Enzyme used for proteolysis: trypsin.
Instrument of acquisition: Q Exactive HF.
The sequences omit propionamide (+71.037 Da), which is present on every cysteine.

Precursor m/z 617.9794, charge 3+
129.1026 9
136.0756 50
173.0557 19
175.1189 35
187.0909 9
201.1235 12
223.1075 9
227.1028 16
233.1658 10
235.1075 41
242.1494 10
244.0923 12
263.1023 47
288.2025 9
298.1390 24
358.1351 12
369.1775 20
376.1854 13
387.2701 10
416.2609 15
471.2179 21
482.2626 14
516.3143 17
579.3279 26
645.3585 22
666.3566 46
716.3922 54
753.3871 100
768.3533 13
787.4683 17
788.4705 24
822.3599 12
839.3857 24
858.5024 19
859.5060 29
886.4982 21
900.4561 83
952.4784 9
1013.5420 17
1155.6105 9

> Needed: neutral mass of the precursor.
With 1.00728 as the proton mass, (m/z − 1.00728) × 3 = 1850.916 Da.

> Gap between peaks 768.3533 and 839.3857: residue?
Observed difference: 71.0324. Matching residue: alanine (A). Residue mass: 71.0371.

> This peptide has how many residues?
17 residues in total.

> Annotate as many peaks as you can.
136.0756 [immonium Y] | 173.0557 [b2] | 175.1189 [y1] | 227.1028 [int. PE] | 235.1075 [int. FS] | 242.1494 [int. QL] | 244.0923 [b3] | 288.2025 [y2] | 298.1390 [int. PEA] | 358.1351 [b4] | 369.1775 [int. PEAA] | 416.2609 [y3] | 471.2179 [b5] | 482.2626 [int. PEAAL] | 579.3279 [y4] | 666.3566 [y5] | 753.3871 [y6] | 768.3533 [b8] | 822.3599 [b9-17] | 839.3857 [b9] | 900.4561 [y7] | 952.4784 [b10] | 1013.5420 [y8] | 1155.6105 [y10]

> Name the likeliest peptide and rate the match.
DGANLPEAALFSSYQLR
Conf.: almost certain, 99%
Probable second peptide in the scan: YSLQYYM[+15.9949]GLAEELVR, charge 3, m/z 617.64; its peaks: 387.2701 [y3] | 516.3143 [y4] | 645.3585 [y5] | 716.3922 [y6] | 886.4982 [y8]